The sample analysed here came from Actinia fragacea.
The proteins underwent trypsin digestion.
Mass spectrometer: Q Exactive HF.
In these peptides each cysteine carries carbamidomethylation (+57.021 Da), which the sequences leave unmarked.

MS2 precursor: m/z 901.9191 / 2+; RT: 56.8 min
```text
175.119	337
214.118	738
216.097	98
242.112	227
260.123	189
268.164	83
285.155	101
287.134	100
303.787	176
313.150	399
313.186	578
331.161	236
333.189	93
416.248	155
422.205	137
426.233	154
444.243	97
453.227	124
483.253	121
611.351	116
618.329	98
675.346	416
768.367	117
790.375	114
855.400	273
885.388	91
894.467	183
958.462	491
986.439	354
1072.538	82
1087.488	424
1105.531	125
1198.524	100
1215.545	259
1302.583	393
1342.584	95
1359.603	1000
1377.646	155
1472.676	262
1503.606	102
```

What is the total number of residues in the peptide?
The peptide is 17 residues long.

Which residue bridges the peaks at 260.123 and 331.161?
The observed gap, 71.038, agrees with the residue mass of alanine (A), 71.037.

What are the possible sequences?
TGTAIGSQTMSSVEFMR (prob. 90%)

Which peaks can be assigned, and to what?
175.119 -> y1 | 216.097 -> int. SQ | 242.112 -> b3-H2O | 260.123 -> b3 | 313.150 -> b4-H2O | 331.161 -> b4 | 416.248 -> a5 | 426.233 -> b5-H2O | 444.243 -> b5 | 453.227 -> y3 | 483.253 -> b6-H2O | 768.367 -> y6 | 855.400 -> y7 | 986.439 -> y8 | 1087.488 -> y9 | 1198.524 -> y10-NH3 | 1215.545 -> y10 | 1302.583 -> y11 | 1342.584 -> y12-NH3 | 1359.603 -> y12 | 1472.676 -> y13

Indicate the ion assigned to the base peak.
The peak at m/z 1359.603 comes from y12, that is, the last 12 residues (GSQTMSSVEFMR), charge 1+.